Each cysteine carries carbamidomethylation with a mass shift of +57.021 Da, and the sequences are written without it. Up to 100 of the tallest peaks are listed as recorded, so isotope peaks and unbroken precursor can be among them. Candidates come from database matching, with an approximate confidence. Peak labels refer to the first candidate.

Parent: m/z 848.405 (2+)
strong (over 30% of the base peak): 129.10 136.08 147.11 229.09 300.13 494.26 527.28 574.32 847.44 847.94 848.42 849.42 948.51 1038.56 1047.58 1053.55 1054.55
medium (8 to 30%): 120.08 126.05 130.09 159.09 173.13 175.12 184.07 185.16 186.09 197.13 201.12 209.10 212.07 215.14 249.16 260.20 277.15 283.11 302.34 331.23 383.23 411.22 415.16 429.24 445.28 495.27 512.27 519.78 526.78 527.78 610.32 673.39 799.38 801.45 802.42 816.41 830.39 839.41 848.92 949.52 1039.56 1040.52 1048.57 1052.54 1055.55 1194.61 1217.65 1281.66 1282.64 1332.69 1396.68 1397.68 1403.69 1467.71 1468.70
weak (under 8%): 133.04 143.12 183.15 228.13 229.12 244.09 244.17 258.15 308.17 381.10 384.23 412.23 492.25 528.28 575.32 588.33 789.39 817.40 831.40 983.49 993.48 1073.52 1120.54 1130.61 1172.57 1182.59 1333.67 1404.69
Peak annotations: 229.09 b2, 948.51 y8, 129.10 y1-H2O, 1047.58 y9, 147.11 y1, 574.32 y5, 300.13 b3, 949.52 y8 13C, 1396.68 y12, 1281.66 y11, 801.45 y7, 212.07 b2-NH3, 673.39 y6, 120.08 immonium F, 130.09 y1-NH3, 283.11 b3-NH3, 445.28 y4, 1467.71 y13, 260.20 y2, 1194.61 y10, 1217.65 y11-CH4SO, 1397.68 y12 13C, 415.16 b4, 1048.57 y9 13C, 1468.70 y13 13C, 331.23 y3, 575.32 y5 13C
Sequence: NNADSM[Oxidation]VFQVENALK (prob. 0.99)
Modifications: oxidation on M6
Chemical formula: C71H114N20O26S
Monoisotopic mass: 1694.7934 Da
Bonds covered: 13 of 14
Neutral mass: 1694.795 Da
Order not fixed by the main ion series: none

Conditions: The proteins had been digested by trypsin.